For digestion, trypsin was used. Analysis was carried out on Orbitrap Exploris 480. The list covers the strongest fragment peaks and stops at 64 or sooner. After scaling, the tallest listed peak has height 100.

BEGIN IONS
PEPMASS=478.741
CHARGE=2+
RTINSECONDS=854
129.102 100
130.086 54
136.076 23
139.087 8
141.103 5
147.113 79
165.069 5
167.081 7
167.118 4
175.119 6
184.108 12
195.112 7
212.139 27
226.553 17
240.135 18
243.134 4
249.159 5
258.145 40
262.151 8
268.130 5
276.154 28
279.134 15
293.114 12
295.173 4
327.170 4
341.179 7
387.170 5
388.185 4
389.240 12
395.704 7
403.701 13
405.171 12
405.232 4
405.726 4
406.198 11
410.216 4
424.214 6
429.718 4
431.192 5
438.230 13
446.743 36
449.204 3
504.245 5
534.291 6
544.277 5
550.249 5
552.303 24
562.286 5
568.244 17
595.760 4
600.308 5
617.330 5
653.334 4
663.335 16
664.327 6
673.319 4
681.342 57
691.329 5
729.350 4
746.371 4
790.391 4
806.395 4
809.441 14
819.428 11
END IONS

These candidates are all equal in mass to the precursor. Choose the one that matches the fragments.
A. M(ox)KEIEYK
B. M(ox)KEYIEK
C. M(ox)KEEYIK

B, peptide M(ox)KEYIEK. b and y ions that find a matching peak: 6 for A, 8 for B and 6 for C.

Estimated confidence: confident, 99%
Fragment assignments: y1-H2O (129.102); y1 (147.113); y5 (681.342); y1-NH3 (130.086); y2-H2O (258.145); prec-CH4SO++ (446.743); y2 (276.154); b2-CH4SO (212.139); y4 (552.303); Imm-Y (136.076); b4 (568.244); y5-H2O (663.335); y6 (809.441); y3 (389.240); internal EY (293.114); internal EYI (406.198); y5++ (341.179); y4-H2O (534.291); b3-H2O (387.170); b4-CH4SO (504.245); b5-CH4SO (617.330); b6-CH4SO (746.371); internal EYI-H2O (388.185); internal IE (243.134)